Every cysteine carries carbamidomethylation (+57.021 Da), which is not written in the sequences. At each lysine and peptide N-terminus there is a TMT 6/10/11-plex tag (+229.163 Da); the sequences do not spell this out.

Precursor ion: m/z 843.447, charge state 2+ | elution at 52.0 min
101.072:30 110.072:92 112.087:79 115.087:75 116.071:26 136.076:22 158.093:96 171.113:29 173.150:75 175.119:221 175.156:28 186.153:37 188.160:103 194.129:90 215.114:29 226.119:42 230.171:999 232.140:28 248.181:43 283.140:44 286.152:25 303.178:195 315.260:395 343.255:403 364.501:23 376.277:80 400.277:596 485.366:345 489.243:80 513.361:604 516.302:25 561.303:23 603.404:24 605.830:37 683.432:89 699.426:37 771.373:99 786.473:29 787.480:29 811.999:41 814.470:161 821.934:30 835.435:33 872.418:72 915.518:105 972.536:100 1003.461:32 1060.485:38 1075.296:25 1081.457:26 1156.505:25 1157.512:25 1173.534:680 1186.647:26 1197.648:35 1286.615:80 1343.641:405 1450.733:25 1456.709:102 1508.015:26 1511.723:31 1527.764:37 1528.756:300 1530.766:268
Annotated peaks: 230.171 tag ion, 1173.534 y12, 513.361 b3, 400.277 b2, 1343.641 y14, 343.255 b1, 315.260 a1, 485.366 a3, 175.119 y1, 303.178 y3, 814.470 b6, 915.518 b7, 972.536 b8, 771.373 y8, 158.093 y1-NH3, 683.432 b5, 489.243 y5, 1286.615 y13, 112.087 imm. R-NH3, 872.418 y9, 283.140 GPQ internal, 226.119 PQ internal, 1060.485 y11, 1197.648 b10, 1003.461 y10, 101.072 imm. Q, 787.480 a6+i, 215.114 y2-NH3, 171.113 GL internal, 786.473 a6, 232.140 y2, 286.152 y3-NH3, 1157.512 y12-NH3+i, 1156.505 y12-NH3
Proposed sequence: IGLP(ox)GMTGPQGEAGR (firm, 99%)
PTMs: oxidation on P4
Calculated mass: 1684.8769 Da
Backbone bonds with an ion: 12 of 14
Taxon: Oreochromis niloticus
Stretches of unproven order: P9-Q10, G11-E12

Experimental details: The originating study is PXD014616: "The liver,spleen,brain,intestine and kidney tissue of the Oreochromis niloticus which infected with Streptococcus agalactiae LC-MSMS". The origin of the sample is Oreochromis niloticus niloticus. Sample details: fraction: 5. The sample was digested using trypsin. Spectra were recorded on Q Exactive using HCD fragmentation.